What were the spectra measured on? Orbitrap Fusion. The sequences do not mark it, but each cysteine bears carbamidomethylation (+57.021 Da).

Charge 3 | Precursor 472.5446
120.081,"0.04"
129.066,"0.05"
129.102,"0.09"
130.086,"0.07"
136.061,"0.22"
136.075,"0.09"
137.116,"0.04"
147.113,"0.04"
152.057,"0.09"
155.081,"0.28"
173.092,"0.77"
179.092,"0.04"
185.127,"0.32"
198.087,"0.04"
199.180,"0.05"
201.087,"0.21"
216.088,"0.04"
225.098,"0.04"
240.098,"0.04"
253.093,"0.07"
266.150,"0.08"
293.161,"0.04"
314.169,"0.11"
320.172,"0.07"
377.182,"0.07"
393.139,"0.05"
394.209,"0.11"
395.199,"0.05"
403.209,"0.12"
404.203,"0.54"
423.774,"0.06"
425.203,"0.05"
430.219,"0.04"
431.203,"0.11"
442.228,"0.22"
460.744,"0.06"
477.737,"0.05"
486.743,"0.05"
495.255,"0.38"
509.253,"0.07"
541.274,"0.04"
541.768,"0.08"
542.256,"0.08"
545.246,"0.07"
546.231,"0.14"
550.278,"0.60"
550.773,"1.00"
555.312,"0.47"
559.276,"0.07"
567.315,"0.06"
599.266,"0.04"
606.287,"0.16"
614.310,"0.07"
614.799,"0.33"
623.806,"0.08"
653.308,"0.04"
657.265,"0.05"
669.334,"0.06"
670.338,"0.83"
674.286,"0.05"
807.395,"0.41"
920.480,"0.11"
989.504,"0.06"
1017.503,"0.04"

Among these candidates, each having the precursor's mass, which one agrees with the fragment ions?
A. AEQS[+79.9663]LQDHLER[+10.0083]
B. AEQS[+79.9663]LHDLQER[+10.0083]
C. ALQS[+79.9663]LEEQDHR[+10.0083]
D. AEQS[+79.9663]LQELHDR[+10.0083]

AEQS[+79.9663]LHDLQER[+10.0083], listed as B.

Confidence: 99%
Assigned peaks: 173.092 -> a2, 185.127 -> y1, 201.087 -> b2, 225.098 -> internal-HD-CO, 253.093 -> internal-HD, 314.169 -> y2, 395.199 -> y6-H2O++, 404.203 -> y6++, 425.203 -> y3-NH3, 442.228 -> y3, 460.744 -> y7++, 495.255 -> y8-H3PO4++, 555.312 -> y4, 599.266 -> y9-H2O++, 623.806 -> y10-H3PO4++, 653.308 -> y5-NH3, 670.338 -> y5, 807.395 -> y6, 920.480 -> y7, 989.504 -> y8-H3PO4